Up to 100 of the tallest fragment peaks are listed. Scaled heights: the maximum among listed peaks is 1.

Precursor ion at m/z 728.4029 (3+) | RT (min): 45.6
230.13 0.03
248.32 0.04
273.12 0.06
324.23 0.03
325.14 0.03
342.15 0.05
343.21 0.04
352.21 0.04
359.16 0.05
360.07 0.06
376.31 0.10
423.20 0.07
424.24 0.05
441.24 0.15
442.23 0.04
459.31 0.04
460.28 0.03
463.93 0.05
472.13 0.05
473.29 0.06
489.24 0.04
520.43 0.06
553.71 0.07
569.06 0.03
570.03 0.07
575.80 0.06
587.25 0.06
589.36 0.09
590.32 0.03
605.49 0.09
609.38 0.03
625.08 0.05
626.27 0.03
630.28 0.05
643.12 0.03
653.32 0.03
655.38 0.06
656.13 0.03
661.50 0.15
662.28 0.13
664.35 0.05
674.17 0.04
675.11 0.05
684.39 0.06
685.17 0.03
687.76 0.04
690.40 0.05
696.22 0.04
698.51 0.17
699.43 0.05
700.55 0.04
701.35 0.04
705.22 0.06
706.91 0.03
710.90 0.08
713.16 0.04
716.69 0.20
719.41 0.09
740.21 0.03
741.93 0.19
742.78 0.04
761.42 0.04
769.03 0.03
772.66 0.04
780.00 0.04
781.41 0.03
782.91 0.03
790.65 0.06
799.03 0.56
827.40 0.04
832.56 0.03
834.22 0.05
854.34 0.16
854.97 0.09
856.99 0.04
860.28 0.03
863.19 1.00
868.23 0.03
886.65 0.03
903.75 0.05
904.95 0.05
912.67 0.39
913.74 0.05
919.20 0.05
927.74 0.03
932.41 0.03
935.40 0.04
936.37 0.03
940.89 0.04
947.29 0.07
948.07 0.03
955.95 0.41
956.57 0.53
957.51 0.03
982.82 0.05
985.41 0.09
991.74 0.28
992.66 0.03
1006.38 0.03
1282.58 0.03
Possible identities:
- NSASVQNSSVAVLSVNHIK[+229.1629] (99%)
Modifications: a TMT 6/10/11-plex tag on K19
Elemental formula: C90[13C]4H160N27[15N]O31
Calculated monoisotopic mass: 2182.1909 Da
Precursor mass error: -1.8 ppm
Explained intensity: 47%
From protein: Ankyrin repeat domain-containing protein 17 (ANKRD17, O75179)
Taxon: Homo sapiens
Measured neutral mass: 2182.187 Da
Order not shown by the fragments: N1-S2, S9-V10, A11-I18
Peaks accounted for: y1 = 376.31, y9^2+ = 605.49, y11^2+ = 698.51, y12^2+ = 741.93, y13^2+ = 799.03, y14^2+ = 863.19, y15^2+ = 912.67, y16^2+ = 955.95, y17^2+ = 991.74, y17^3+ = 661.50, b3 = 273.12, b4 = 360.07, b5 = 459.31, b6 = 587.25, b7 = 701.35, b5-18 = 441.24, y14-18^2+ or y14-17^2+ = 854.34

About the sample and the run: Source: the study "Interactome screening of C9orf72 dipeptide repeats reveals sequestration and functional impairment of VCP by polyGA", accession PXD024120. Sample: Homo sapiens. Sample details: strain: HEK293T; material: cells; extract: streptavidin pull-down of biotinylated proteins; mixed conditions: BioID2 alone, BioID2-polyGP, -polyGA, -polyPA, -polyGR, -polyPR, pools. Enzyme used for proteolysis: trypsin. The peptide ions were fragmented by CID; the mass spectrometer was Orbitrap Fusion Lumos. The fragment scans are low resolution (about ±0.5 m/z).